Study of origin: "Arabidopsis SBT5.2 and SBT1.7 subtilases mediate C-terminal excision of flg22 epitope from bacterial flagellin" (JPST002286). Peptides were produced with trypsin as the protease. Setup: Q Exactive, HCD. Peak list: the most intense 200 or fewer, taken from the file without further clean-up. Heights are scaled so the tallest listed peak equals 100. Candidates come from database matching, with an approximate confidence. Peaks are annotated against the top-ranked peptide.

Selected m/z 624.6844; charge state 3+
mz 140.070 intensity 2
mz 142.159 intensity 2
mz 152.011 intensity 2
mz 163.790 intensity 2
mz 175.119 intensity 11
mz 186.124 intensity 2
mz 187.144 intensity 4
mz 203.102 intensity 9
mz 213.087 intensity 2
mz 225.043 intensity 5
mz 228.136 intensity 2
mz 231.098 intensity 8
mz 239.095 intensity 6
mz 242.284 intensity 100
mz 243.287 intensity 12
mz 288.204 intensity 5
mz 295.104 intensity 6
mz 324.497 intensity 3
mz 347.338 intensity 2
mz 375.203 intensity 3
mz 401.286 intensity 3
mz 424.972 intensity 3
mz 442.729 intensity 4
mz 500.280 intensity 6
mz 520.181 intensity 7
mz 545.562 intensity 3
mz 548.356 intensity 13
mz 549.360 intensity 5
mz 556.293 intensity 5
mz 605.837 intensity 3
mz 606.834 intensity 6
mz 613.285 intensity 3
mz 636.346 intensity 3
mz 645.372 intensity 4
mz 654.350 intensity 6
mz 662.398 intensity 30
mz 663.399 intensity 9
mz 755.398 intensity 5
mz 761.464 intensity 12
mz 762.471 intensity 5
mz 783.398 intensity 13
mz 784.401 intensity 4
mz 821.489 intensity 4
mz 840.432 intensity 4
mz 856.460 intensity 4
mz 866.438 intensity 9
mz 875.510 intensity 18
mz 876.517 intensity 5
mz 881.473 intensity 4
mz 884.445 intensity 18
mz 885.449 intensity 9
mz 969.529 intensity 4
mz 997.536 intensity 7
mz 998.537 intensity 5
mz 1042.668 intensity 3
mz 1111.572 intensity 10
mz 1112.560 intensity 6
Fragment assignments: [(175.119, "y1"), (288.204, "y2"), (875.510, "y7"), (783.398, "b8"), (884.445, "b9"), (997.536, "b10"), (186.124, "y3-H2O^2+"), (866.438, "b9-H2O"), (784.401, "b8 13C"), (876.517, "y7 13C"), (885.449, "b9 13C"), (998.537, "b10 13C")]
Peptide matches:
1. LPSGQQATTLLELMTIR - fairly confident, 90%
Theoretical neutral mass: 1871.0186 Da | Error: +6.8 ppm | Bonds covered: 5 of 16 | Stretches of unproven order: L1-T8, L11-T15